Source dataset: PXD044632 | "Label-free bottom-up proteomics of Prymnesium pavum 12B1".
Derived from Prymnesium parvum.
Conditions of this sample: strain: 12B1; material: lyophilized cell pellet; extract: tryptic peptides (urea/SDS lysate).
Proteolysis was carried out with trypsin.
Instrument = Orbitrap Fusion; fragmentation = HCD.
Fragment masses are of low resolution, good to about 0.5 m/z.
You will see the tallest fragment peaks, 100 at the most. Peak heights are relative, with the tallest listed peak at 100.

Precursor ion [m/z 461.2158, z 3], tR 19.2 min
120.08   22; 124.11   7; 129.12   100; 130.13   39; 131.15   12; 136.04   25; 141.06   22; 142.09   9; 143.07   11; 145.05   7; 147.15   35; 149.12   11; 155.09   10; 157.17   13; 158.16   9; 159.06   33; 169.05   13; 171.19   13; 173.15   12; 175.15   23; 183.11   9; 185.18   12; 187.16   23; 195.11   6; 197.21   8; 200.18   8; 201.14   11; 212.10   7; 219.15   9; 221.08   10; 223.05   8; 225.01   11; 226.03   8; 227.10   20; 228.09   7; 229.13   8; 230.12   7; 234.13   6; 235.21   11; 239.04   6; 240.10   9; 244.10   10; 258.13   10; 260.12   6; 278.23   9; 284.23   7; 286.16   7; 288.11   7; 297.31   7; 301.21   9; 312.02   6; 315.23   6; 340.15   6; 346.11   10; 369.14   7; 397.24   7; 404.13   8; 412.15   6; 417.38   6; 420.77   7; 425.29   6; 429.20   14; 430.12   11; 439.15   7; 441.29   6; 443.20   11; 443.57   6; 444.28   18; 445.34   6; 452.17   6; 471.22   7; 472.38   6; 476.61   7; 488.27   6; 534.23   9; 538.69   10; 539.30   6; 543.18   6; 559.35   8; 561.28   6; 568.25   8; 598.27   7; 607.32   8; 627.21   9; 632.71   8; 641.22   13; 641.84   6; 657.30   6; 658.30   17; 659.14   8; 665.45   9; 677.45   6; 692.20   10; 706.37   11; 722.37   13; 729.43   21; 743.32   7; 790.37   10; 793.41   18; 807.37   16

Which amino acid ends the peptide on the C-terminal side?
That is lysine (K).

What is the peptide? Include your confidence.
GEKDERPEYMK
P(correct): 99%
Runners-up: n/a

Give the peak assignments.
y1-H2O at 129.12 | Y immonium at 136.04 | y1 at 147.15 | a2 at 159.06 | b2-H2O at 169.05 | b2 at 187.16 | y2 at 278.23 | b3 at 315.23 | y3 at 441.29 | b8^2 at 471.22 | y8^2 at 534.23 | b5 at 559.35 | y9^2 at 598.27

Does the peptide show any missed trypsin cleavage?
1 skipped, after K3.

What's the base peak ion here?
That peak, m/z 129.12, is y1-H2O: the last residue (K), charge 1+ after loss of water.

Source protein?
Acyl-[acyl-carrier-protein] desaturase (AB1Y20_017947, A0AB34JQP6), residues 55 to 65.

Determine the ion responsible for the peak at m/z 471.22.
m/z 471.22, ion b8^2, the first 8 residues (GEKDERPE), charge 2+.